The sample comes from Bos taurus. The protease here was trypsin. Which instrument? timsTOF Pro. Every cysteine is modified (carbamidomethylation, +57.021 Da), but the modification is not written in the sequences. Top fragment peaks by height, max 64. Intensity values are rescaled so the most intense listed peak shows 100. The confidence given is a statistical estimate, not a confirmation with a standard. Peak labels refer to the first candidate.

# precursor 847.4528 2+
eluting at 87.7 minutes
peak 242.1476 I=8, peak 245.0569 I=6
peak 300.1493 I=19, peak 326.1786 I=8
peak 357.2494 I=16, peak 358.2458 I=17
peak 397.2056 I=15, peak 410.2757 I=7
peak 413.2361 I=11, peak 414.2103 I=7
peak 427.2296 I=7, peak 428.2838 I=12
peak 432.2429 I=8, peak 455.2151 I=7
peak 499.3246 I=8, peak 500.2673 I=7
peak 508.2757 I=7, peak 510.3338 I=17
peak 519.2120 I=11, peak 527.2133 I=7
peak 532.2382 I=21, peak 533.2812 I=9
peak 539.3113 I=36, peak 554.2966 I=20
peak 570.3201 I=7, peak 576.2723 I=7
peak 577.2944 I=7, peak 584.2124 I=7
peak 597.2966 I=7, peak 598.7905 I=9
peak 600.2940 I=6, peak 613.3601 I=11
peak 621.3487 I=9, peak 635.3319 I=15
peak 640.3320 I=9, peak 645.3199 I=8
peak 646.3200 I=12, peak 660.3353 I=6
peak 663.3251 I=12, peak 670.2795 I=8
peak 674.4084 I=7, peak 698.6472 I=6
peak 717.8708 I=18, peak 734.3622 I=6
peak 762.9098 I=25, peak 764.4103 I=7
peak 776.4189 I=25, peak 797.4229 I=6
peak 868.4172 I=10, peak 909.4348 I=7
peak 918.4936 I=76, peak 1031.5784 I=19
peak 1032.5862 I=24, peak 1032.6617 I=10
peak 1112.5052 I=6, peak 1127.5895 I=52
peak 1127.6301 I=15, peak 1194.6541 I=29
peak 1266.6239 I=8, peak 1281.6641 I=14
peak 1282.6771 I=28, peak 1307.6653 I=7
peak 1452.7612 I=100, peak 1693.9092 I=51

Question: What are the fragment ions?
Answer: b9+ = 918.4936; parent+ = 1693.9092; y11+ = 1194.6541; b7+ = 776.4189; y10+ iso1 = 1032.5862; b3+ = 300.1493; y10+ = 1031.5784; y3+ = 357.2494; a6+ = 635.3319; y12+ = 1281.6641; y4+ = 428.2838; b6+ = 663.3251; b4+ = 413.2361; y6+ = 613.3601; b12+ = 1266.6239; b6-H2O+ = 645.3199; y5+ = 499.3246; b5+ = 500.2673; y4-H2O+ = 410.2757

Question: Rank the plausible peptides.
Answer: ADLISYLAAYNAAPLK, 99%

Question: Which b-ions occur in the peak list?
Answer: b3, b4, b5, b6, b7, b9 and b12.

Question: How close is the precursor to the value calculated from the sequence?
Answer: Error -10.4 ppm vs. calculated m/z 847.4616.

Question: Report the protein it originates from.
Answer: Tyrosyl-DNA phosphodiesterase 1 (TDP1, A0AAA9T3H0), residues 325 to 340.